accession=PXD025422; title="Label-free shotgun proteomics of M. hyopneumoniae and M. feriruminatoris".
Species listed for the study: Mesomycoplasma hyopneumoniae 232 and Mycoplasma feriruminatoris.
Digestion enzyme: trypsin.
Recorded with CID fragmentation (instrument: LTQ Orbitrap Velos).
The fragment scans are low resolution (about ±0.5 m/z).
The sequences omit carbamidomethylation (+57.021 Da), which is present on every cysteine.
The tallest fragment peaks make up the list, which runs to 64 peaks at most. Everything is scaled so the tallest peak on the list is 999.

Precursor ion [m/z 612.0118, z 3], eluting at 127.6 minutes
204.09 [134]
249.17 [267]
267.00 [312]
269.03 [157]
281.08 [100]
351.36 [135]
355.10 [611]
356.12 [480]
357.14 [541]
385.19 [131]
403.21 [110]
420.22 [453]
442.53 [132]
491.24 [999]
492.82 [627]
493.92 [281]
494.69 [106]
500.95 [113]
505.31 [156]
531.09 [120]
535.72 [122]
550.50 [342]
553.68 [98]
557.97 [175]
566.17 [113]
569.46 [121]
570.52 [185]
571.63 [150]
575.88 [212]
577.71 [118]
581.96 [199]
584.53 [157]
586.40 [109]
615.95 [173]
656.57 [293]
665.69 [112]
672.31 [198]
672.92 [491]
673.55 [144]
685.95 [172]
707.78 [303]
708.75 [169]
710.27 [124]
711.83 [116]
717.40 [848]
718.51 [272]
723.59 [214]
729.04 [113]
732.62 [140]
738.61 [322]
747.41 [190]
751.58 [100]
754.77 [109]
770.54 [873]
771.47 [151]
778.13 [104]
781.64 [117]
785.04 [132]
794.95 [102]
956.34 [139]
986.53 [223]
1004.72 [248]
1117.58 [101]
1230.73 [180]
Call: YIDIIEVGTILLASEGK (99%)
Modified residues: none | Theoretical neutral mass: 1833.0135 Da | Precursor error: +0.0 ppm | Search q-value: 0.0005 | Source protein: Hexulose-6-phosphate synthase (sgaH, Q600L4) | Taxon: Mesomycoplasma hyopneumoniae | Neutral mass: 1833.014 Da | Residues whose order the peaks leave open: Y1-I4, I5-E6, V7-I10, G16-K17
What each peak is: y2 = 204.09, a2 = 249.17, y4-NH3 = 403.21, y4 = 420.22, y5 = 491.24, b4 = 505.31, b10-H2O(2+) = 550.50, b11(2+) = 615.95, y13-H2O(2+) = 656.57, y13(2+) = 665.69, b12(2+) = 672.31, b13(2+) = 707.78, y7 = 717.40, y7+i = 718.51, b6 = 747.41, b14(2+) = 751.58, y15-H2O(2+) = 770.54, b9-H2O = 986.53, b10 = 1117.58, b11 = 1230.73